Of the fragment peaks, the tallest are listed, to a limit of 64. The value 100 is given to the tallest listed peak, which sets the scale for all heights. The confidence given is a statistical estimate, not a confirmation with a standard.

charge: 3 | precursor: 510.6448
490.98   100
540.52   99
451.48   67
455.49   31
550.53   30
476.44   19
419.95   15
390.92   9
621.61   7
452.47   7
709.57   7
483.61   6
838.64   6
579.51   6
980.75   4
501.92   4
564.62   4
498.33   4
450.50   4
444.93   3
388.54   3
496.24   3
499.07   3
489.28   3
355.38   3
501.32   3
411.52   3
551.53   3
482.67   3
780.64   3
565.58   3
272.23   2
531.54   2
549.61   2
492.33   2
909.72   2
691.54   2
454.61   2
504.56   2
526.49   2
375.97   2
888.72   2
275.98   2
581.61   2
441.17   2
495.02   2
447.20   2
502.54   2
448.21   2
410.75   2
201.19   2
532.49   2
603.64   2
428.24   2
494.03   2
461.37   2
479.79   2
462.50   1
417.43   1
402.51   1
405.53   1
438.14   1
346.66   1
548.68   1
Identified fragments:
451.48	y1
550.53	y2
621.61	y3
411.52	y5++
709.57	b3
780.64	b4
390.92	b4++
455.49	b5++
980.75	b6
490.98	b6++
540.52	b7++
531.54	b7-H2O++
452.47	y1 13C
551.53	y2 13C
Proposed sequence: [TMTpro]-YLQAEAVK[TMTpro]
How sure: 0.99
Precursor error: +1.0 ppm | Bonds covered: 5 of 7 | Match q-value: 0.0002 | Protein match: Sentrin-specific protease 3 (SENP3, Q9H4L4) | Location: 498-505 | Neutral mass: 1528.913 Da

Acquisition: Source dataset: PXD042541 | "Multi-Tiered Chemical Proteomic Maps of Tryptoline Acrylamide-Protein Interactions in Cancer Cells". Origin (species): Homo sapiens. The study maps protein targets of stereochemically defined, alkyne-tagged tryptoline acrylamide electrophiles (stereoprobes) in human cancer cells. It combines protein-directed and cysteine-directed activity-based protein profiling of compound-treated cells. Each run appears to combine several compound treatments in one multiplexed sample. Experimental condition: strain: Ramos; material: cells. Digested with trypsin. Precursor fragmentation: CID. Fragment m/z values are accurate only to about 0.5.